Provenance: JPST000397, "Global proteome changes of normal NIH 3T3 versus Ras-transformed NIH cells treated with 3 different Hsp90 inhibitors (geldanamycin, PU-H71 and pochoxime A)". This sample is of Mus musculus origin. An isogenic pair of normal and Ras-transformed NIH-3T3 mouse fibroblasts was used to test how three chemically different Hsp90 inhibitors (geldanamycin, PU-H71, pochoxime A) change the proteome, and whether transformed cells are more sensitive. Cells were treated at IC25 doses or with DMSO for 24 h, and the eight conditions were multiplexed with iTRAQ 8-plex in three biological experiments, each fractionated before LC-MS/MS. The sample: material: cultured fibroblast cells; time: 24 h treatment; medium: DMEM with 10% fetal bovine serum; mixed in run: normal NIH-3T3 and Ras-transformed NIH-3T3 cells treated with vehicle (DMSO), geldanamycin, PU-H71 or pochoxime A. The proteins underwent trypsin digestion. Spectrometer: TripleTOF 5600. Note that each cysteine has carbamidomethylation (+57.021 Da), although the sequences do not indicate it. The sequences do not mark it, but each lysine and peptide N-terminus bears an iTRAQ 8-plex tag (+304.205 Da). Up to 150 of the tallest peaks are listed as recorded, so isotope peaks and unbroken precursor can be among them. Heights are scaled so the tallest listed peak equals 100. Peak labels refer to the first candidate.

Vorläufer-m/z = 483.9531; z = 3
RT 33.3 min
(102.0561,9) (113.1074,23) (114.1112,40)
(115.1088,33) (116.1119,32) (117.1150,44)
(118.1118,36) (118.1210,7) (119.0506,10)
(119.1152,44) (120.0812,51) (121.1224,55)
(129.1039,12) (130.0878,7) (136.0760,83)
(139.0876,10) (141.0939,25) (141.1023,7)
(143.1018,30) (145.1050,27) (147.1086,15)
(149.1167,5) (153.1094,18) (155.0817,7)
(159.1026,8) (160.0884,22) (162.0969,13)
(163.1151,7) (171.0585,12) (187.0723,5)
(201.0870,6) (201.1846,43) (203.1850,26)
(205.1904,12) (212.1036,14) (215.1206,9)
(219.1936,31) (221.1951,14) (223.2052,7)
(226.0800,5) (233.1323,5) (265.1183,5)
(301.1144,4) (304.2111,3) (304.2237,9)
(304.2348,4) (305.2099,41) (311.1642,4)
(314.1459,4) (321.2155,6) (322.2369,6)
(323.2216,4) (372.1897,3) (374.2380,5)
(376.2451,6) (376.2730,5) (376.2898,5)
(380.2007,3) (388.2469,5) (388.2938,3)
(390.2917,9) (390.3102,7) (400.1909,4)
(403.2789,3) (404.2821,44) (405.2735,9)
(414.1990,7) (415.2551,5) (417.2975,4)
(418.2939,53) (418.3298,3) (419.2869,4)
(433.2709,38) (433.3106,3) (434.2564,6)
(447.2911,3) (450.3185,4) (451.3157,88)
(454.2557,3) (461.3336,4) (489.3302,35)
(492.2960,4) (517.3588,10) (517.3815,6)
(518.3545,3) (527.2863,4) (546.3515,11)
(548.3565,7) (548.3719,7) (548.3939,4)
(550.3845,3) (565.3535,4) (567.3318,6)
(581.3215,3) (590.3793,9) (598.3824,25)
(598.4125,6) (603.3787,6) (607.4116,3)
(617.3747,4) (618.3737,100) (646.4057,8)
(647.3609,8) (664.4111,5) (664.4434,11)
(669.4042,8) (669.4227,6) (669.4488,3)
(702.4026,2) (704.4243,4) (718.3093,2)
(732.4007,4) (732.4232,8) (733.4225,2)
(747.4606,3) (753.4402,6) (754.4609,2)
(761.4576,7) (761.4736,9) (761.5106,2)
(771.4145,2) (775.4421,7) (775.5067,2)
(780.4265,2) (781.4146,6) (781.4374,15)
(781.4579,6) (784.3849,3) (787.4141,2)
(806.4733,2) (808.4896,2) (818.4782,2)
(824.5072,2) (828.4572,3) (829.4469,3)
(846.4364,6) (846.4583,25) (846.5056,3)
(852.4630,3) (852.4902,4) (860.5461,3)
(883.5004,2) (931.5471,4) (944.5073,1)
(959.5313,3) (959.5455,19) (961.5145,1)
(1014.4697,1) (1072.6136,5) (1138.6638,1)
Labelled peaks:
  451.3157 y1 +K
  598.3824 y2 +F
  669.4227 y3 +A
  961.5145 y5 +EY
  418.2939 b1 +I
  489.3302 b2 +A
  618.3737 b3 +E
  781.4374 b4 +Y
  852.4630 b5 +A
  944.5073 y5-NH3
  461.3336 a2
  590.3793 a3
  753.4402 a4
  102.0561 imm(E)
  136.0760 imm(Y)
  305.2099 tag ion
  113.1074 reporter ion
  114.1112 reporter ion
  115.1088 reporter ion
  116.1119 reporter ion
  117.1150 reporter ion
  118.1118 reporter ion
  118.1210 reporter ion
  119.1152 reporter ion
  121.1224 reporter ion
Best match: IAEYAFK
Confidence in the match: 0.99
Modifications: only the fixed ones | Chemical formula: C55[13C]14H108N14[15N]2O17 | Calculated monoisotopic mass: 1448.8489 Da | Error: -7.9 ppm | Cleavages seen: 6 of 6 | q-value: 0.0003 | Protein match: Isocitrate dehydrogenase [NAD] subunit gamma 1, mitochondrial (Idh3g, P70404) | Residues: 200-206 | Observed mass: 1448.837 Da